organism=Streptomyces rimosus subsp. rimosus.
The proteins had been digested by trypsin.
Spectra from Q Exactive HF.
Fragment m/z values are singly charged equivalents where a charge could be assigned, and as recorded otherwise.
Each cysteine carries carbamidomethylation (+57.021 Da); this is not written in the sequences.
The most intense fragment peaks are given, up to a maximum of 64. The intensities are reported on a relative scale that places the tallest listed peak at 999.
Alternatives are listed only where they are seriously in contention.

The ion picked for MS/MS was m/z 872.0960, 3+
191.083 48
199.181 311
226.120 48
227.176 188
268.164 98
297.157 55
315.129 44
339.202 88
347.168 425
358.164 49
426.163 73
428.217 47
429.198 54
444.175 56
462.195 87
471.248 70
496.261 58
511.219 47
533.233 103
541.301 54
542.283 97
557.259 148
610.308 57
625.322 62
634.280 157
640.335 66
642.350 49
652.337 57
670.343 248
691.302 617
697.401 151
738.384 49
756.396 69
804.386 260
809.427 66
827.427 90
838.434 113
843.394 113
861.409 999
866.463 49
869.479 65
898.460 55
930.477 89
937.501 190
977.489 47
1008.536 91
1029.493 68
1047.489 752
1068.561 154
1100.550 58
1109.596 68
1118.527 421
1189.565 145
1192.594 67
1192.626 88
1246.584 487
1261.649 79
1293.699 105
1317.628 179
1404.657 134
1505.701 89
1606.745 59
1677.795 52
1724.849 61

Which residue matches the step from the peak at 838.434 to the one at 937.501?
Gap: 99.067 | Match: valine (V) | Residue mass: 99.068

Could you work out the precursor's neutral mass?
It comes to 2613.266 Da, via (m/z − 1.00728) × 3.

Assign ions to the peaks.
347.168 -> y3, 462.195 -> y4, 533.233 -> y5, 634.280 -> y6, 691.302 -> y7, 804.386 -> y8, 861.409 -> y9, 1047.489 -> y10, 1118.527 -> y11, 1189.565 -> y12, 1246.584 -> y13, 1317.628 -> y14, 1404.657 -> y15, 1505.701 -> y16, 1606.745 -> y17, 1677.795 -> y18, 227.176 -> b2, 471.248 -> b4, 542.283 -> b5, 670.343 -> b7, 838.434 -> b9, 937.501 -> b10, 1008.536 -> b11, 1109.596 -> b12, 843.394 -> y9-18, 652.337 -> b7-18, 1192.626 -> b13-18, 199.181 -> a2, 642.350 -> a7, 226.120 -> internal-GAP, 268.164 -> internal-PAV, 297.157 -> internal-AGAP, 315.129 -> internal-DAGA, 339.202 -> internal-APAV, 358.164 -> internal-IED, 429.198 -> internal-IEDA, 541.301 -> internal-PAVATT

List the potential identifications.
LIEDAGAPAVATTSAGAAWGLGTADGDR (prob. 0.99)

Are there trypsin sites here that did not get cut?
Zero.

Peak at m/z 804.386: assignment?
m/z 804.386 is labelled y8, which refers to the last 8 residues (LGTADGDR), charge 1+.

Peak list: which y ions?
y3, y4, y5, y6, y7, y8, y9, y10, y11, y12, y13, y14, y15, y16, y17 and y18.

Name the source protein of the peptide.
Carboxyvinyl-carboxyphosphonate phosphorylmutase (bcpA1, A0ABY3YUX1), residues 50 to 77.